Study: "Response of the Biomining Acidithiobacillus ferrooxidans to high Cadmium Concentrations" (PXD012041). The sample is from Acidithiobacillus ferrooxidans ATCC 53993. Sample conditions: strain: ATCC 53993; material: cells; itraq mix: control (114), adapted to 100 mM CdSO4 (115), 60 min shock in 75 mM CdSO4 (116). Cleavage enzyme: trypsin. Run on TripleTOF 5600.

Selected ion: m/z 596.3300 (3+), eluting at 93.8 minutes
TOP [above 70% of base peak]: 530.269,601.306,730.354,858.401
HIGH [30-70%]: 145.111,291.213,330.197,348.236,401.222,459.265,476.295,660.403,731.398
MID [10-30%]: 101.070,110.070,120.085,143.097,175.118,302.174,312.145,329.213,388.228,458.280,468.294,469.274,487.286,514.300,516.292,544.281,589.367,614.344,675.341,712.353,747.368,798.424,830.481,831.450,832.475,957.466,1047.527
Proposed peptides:
1) (+144.10)-GQAEAEQVVAAIQGK(+144.10) | very high
Mass error: -8.2 ppm
Share of listed intensity explained: 54%
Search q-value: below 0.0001
Protein: SDR family NAD(P)-dependent oxidoreductase (DN052_00175, A0A2W1K4D3)
Position in protein: 42-56
Observed mass: 1785.968 Da
Order not fixed by the main ion series: G1-A3, V9-A11
Marked peaks: {"291.213": "y1", "348.236": "y2", "476.295": "y3", "589.367": "y4", "401.222": "b3", "530.269": "b4", "601.306": "b5", "730.354": "b6", "858.401": "b7", "957.466": "b8", "458.280": "y3-H2O", "459.265": "y3-NH3", "101.070": "Imm-Q"}